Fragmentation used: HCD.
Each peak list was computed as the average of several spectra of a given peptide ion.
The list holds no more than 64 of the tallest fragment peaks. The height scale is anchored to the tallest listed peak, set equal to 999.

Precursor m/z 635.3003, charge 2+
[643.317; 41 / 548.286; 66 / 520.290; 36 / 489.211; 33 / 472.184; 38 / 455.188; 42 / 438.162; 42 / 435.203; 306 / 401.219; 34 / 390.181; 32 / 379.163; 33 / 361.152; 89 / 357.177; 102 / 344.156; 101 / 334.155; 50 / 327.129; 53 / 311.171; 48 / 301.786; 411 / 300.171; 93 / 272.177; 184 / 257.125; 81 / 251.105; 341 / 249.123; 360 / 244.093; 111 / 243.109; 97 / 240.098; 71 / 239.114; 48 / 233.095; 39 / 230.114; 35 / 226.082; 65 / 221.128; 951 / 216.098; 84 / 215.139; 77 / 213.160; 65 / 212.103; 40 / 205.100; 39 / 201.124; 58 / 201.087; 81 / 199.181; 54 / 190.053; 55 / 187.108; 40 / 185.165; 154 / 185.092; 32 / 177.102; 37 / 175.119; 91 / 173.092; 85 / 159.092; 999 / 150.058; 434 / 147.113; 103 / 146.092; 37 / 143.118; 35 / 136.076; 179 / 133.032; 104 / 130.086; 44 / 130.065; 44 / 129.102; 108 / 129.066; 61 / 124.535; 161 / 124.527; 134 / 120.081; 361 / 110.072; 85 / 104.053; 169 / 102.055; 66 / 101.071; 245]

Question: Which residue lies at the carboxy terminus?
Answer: M, that is, methionine.

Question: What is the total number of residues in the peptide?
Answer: Its length is 10 residues.

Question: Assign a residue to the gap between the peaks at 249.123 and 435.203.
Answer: Between the peaks lies a gap of 186.080, matching tryptophan (W), for which the residue mass is 186.079.

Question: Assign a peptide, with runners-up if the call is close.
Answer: TFWITNQQTM
Probability: 0.99

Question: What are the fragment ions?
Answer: W immonium at 159.092; a2 at 221.128; y1 at 150.058; F immonium at 120.081; b2 at 249.123; y2 at 251.105; b3 at 435.203; Q immonium at 101.071; internal-WI-CO at 272.177; M immonium at 104.053; internal-TNQ at 344.156; internal-NQ at 243.109; internal-WI at 300.171; y3-H2O at 361.152; internal-TN at 216.098; internal-QQ at 257.125; internal-IT at 215.139; b4 at 548.286; internal-FW at 334.155; internal-QT-H2O at 212.103; y2-H2O at 233.095; a4 at 520.290; internal-QT at 230.114; internal-WIT at 401.219; y4-H2O at 489.211; y3 at 379.163

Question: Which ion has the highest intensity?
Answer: The signal at m/z 159.092 corresponds to W immonium, namely the immonium ion of tryptophan.